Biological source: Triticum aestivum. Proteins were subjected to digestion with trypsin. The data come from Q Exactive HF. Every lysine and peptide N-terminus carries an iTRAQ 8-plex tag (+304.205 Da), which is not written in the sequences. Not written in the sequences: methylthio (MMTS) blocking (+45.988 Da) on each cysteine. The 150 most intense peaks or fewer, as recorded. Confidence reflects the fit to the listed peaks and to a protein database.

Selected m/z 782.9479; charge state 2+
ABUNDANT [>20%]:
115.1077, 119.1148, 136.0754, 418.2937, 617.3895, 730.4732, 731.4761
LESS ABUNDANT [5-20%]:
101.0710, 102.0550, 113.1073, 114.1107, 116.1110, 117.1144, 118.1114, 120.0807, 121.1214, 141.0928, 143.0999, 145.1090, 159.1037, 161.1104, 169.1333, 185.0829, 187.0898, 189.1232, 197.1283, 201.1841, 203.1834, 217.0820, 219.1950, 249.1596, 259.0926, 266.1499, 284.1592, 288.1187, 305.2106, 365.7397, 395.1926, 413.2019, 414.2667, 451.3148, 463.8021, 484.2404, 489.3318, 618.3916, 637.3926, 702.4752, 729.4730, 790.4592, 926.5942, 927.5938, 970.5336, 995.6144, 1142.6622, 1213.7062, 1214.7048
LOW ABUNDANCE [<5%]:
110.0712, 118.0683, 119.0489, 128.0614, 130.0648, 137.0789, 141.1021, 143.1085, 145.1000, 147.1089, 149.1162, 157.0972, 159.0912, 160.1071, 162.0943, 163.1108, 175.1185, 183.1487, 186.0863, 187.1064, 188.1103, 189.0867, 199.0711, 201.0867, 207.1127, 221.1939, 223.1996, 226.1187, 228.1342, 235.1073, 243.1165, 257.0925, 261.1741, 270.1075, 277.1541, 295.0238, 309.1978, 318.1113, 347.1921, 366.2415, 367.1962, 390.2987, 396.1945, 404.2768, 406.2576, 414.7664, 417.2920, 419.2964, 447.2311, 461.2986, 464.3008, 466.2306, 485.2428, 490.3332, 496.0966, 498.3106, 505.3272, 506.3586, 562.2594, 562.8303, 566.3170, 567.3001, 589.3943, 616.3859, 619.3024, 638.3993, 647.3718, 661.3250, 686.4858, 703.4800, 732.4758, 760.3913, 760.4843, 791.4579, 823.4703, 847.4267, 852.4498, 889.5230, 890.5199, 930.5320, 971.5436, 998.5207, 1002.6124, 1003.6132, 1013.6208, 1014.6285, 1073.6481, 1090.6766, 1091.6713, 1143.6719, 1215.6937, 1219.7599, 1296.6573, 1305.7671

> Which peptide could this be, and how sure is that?
* IAQIPVSEAYLG (prob. 99%)

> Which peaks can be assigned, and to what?
immonium Q = 101.0710; immonium E = 102.0550; tag reporter = 113.1073; tag reporter = 114.1107; tag reporter = 115.1077; tag reporter = 116.1110; tag reporter = 117.1144; tag reporter = 118.1114; tag reporter = 119.1148; tag reporter = 121.1214; immonium Y = 136.0754; immonium Y+i = 137.0789; internal PV-CO = 169.1333; internal VS = 187.1064; internal SE-CO = 189.0867; y2 = 189.1232; internal PV = 197.1283; internal SE-H2O = 199.0711; internal EA = 201.0867; internal AY-CO = 207.1127; internal SE = 217.0820; internal AY = 235.1073; internal YL-CO = 249.1596; internal PVS-H2O = 266.1499; internal SEA-H2O = 270.1075; internal YL = 277.1541; internal PVS = 284.1592; internal SEA = 288.1187; intact tag = 305.2106; a1 = 390.2987; internal PVSE = 413.2019; b1 = 418.2937; b1+i = 419.2964; internal PVSEA = 484.2404; internal PVSEA+i = 485.2428; b2 = 489.3318; b2+i = 490.3332; a3 = 589.3943; b3 = 617.3895; b3+i = 618.3916; a4 = 702.4752; a4+i = 703.4800; b4 = 730.4732; b4+i = 731.4761; b4+2i = 732.4758; b6 = 926.5942; b6+i = 927.5938; b7-H2O = 995.6144; b7 = 1013.6208; b7+i = 1014.6285; b8 = 1142.6622; b8+i = 1143.6719; b9 = 1213.7062; b9+i = 1214.7048

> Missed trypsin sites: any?
Missed cleavages: none.

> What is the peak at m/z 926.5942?
Identity of m/z 926.5942: b6 - the first 6 residues (IAQIPV), charge 1+.

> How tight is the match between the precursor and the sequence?
Error -0.2 ppm vs. calculated m/z 782.9480.